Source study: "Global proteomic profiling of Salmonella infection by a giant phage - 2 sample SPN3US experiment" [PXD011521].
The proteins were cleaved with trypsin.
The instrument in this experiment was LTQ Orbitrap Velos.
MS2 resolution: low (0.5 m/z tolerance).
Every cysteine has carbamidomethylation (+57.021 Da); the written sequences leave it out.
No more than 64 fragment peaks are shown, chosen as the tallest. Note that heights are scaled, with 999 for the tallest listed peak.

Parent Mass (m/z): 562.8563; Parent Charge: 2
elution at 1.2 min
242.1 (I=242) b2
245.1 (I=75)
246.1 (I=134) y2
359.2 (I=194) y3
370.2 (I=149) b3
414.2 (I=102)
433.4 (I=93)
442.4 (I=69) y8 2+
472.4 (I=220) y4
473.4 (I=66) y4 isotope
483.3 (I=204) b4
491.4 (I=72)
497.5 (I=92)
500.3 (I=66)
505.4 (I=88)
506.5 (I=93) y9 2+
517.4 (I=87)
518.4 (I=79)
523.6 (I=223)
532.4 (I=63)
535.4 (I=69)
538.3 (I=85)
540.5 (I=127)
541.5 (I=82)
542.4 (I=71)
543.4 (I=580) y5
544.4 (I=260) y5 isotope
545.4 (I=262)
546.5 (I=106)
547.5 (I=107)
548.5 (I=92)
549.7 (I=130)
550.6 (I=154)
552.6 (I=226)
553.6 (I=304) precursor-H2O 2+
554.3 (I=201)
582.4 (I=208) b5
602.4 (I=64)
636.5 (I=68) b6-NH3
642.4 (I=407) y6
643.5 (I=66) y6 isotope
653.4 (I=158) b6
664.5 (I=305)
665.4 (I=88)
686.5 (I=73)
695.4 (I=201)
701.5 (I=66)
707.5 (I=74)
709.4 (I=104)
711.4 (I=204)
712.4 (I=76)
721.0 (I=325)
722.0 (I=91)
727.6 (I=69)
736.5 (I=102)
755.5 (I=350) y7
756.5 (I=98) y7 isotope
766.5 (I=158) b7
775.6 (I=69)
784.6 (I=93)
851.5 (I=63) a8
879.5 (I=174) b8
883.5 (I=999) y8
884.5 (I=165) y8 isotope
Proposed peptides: {"LQQLVALLAR": "high"}
Formula: C51H93N15O13
Calculated mass: 1123.7077 Da
Explained intensity: 53%
Bond coverage: 8 of 9
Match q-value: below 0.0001
Order not shown by the fragments: A9-R10